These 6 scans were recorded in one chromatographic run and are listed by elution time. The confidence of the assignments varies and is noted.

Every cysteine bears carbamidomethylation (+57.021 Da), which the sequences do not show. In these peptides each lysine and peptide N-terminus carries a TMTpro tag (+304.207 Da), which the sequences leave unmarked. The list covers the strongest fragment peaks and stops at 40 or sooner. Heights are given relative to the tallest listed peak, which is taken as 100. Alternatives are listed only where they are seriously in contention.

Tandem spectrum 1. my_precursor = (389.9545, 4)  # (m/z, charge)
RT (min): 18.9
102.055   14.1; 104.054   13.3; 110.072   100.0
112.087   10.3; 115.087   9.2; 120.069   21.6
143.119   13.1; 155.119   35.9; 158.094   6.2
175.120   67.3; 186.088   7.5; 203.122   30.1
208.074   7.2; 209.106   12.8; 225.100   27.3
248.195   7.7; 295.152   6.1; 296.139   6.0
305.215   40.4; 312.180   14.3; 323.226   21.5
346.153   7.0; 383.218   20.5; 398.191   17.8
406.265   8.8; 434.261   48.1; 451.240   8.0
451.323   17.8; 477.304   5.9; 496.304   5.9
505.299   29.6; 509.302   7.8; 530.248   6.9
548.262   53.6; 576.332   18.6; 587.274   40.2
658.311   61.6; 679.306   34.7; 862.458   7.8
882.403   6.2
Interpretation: EAAVSHAGSMHR (prob. 99%)
Labelled peaks:
* 175.120 = y1
* 312.180 = y2
* 530.248 = y4
* 587.274 = y5
* 658.311 = y6
* 398.191 = y7²⁺
* 882.403 = y8
* 434.261 = b1
* 505.299 = b2
* 576.332 = b3
* 158.094 = y1-NH3
* 295.152 = y2-NH3
* 406.265 = a1
* 477.304 = a2
* 209.106 = int HA
* 225.100 = int SH
* 296.139 = int SHA
* 102.055 = immonium E
* 104.054 = immonium M
* 110.072 = immonium H
* 112.087 = immonium R-NH3
* 305.215 = intact tag

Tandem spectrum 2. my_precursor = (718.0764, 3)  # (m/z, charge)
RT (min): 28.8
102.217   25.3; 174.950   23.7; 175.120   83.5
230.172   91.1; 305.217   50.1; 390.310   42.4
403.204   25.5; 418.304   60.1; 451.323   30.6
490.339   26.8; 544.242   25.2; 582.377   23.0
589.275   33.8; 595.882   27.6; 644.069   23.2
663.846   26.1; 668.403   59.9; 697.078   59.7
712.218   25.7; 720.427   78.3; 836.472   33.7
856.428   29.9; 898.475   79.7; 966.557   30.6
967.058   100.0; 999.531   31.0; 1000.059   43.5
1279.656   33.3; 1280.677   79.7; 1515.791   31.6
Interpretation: IAEM(ox)GKPVLGENNR (prob. 90%)
Labelled peaks:
* 175.120 = y1
* 403.204 = y3
* 589.275 = y5
* 898.475 = y8
* 418.304 = b1
* 390.310 = a1
* 305.217 = intact tag

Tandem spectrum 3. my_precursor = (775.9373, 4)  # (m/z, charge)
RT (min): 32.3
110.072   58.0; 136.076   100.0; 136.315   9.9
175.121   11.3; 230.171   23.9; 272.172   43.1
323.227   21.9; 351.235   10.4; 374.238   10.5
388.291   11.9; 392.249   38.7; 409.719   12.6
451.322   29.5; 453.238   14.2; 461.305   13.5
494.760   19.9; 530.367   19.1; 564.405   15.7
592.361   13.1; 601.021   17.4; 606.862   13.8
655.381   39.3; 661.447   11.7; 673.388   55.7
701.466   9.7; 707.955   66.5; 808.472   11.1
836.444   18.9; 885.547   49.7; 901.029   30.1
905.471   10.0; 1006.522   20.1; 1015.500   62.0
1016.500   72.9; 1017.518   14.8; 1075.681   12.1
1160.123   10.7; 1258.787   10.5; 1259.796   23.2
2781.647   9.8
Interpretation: SPPSYSTLYPSSDPKPSHLK (prob. 99%)
Labelled peaks:
* 451.322 = y1
* 564.405 = y2
* 701.466 = y3
* 351.235 = y3²⁺
* 885.547 = y5
* 707.955 = y7²⁺
* 901.029 = y11²⁺
* 601.021 = y11³⁺
* 655.381 = y12³⁺
* 392.249 = b1
* 673.388 = b4
* 836.444 = b5
* 905.471 = b6-H2O
* 1006.522 = b7-H2O
* 461.305 = a2
* 530.367 = int PK
* 110.072 = immonium H
* 136.076 = immonium Y

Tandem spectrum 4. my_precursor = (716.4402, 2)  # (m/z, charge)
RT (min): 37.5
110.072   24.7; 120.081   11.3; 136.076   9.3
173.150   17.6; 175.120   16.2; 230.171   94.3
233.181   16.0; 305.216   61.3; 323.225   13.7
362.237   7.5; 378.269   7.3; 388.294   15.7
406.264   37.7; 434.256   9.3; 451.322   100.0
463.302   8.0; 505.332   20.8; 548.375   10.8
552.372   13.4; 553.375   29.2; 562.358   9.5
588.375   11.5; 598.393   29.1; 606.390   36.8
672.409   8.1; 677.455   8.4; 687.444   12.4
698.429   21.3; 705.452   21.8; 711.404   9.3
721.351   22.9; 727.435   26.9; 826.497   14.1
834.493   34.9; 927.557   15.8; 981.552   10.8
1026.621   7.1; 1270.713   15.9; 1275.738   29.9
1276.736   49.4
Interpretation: TVTVEFK (prob. 99%)
Labelled peaks:
* 451.322 = y1
* 598.393 = y2
* 727.435 = y3
* 826.497 = y4
* 927.557 = y5
* 1026.621 = y6
* 406.264 = b1
* 505.332 = b2
* 606.390 = b3
* 705.452 = b4
* 834.493 = b5
* 981.552 = b6
* 588.375 = b3-H2O
* 687.444 = b4-H2O
* 378.269 = a1
* 677.455 = a4
* 120.081 = immonium F
* 305.216 = intact tag

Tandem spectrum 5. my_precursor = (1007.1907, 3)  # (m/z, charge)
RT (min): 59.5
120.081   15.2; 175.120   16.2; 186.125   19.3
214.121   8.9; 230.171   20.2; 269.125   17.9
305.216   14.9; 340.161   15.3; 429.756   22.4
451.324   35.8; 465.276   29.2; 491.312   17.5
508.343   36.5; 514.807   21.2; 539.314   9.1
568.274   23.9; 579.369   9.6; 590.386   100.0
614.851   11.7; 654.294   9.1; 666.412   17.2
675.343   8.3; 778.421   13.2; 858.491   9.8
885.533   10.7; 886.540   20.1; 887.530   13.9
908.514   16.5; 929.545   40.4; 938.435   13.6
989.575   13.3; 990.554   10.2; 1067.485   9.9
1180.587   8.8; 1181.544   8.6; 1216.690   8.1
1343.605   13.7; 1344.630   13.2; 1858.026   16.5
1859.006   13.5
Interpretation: SVVPGGGAVEAALSIYLENYATSM(ox)GSR (prob. 60%)
Labelled peaks:
* 175.120 = y1
* 654.294 = y6
* 491.312 = b2
* 590.386 = b3
* 858.491 = b7
* 929.545 = b8
* 938.435 = y9-CH4SO
* 1067.485 = y10-CH4SO
* 269.125 = int PGGG
* 340.161 = int PGGGA
* 305.216 = intact tag

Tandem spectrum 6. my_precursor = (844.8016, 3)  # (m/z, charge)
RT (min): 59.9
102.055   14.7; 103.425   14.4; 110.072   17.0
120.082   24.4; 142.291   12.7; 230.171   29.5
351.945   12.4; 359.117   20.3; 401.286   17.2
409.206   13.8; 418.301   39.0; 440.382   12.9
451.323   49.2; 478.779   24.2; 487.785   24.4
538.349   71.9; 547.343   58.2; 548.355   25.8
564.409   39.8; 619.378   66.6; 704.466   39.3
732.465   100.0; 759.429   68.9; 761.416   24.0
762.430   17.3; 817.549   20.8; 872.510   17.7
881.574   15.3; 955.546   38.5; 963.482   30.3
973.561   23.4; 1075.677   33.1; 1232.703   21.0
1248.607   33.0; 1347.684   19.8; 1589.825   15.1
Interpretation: LEPDITVIVGDLSDSEASVLR (prob. 90%)
Labelled peaks:
* 761.416 = y7
* 963.482 = y9
* 1248.607 = y12
* 1347.684 = y13
* 418.301 = b1
* 547.343 = b2
* 759.429 = b4
* 872.510 = b5
* 973.561 = b6
* 955.546 = b6-H2O
* 102.055 = immonium E

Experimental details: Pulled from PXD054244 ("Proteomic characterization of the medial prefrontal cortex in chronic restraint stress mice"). The analysed material came from Mus musculus. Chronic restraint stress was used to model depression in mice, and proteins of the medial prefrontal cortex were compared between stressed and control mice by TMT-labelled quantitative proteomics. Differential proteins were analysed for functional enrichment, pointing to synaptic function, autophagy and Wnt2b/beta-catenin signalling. Experimental condition: material: medial prefrontal cortex. The proteins underwent trypsin digestion. The measurements were made on Orbitrap Fusion Lumos.